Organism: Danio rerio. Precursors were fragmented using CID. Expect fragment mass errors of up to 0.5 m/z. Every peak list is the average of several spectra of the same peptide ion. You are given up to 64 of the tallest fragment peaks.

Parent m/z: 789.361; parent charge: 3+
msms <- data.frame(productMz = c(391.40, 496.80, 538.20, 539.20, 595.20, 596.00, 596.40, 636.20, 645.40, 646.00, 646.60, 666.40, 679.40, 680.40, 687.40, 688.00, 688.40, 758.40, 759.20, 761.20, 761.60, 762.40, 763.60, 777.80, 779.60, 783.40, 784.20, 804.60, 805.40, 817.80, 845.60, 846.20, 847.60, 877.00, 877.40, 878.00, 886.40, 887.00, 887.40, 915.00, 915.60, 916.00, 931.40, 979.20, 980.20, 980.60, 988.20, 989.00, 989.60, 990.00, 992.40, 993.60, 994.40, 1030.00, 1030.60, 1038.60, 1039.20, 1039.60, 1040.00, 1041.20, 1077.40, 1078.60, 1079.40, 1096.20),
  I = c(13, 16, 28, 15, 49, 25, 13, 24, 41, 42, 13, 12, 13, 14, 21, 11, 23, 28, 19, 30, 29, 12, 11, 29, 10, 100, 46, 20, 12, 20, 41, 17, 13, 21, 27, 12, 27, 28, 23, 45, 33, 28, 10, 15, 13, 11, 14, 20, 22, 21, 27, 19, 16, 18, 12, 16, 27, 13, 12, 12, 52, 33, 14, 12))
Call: KMEIMDDDVPSLFSYGFTDR (99%)
Mods: none
Order not fixed by the main ion series: K1-E3, I4-V9, P10-L12, F17-T18, D19-R20
Peak labels:
783.40 p-H2O³⁺
1077.40 b9
595.20 y5
915.00 b16²⁺
645.40 y11²⁺
1078.60 b9 13C
761.60 b13²⁺
758.40 y6
538.20 y4
992.40 y8
886.40 b15²⁺
1039.20 b18²⁺
989.60 y17²⁺
993.60 y8 13C
496.80 y8²⁺
688.00 b12²⁺